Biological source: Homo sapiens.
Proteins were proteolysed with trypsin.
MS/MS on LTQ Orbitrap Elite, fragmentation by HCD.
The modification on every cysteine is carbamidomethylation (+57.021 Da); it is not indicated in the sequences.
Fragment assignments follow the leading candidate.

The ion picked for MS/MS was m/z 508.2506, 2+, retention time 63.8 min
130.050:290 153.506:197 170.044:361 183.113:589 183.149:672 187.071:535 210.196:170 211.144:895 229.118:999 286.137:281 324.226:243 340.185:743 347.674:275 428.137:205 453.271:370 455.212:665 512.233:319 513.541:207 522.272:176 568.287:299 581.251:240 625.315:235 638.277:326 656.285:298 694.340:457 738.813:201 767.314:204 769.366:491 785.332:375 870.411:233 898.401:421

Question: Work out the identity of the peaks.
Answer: a2 183.15, internal-GE 187.07, b2 211.14, y2-H2O 229.12, y3-H2O 286.14, b3 324.23, internal-PIE 340.19, b4 453.27, internal-PIED 455.21, internal-PIEDG 512.23, b5 568.29, b6 625.32, b7-H2O 694.34, b8 769.37, a9 870.41, b9 898.40

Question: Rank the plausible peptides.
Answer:
  IPIEDGSGEV	fairly high

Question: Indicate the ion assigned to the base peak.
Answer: m/z 229.118: y2-H2O, the last 2 residues (EV), charge 1+ after loss of water.

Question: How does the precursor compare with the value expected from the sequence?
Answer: Since the calculated m/z is 508.2508, the error works out to -0.3 ppm.

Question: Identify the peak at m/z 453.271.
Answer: m/z 453.271 = b4; the first 4 residues (IPIE), charge 1+.

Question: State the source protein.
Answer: Complement C3 (C3, P01024), residues 291 to 300.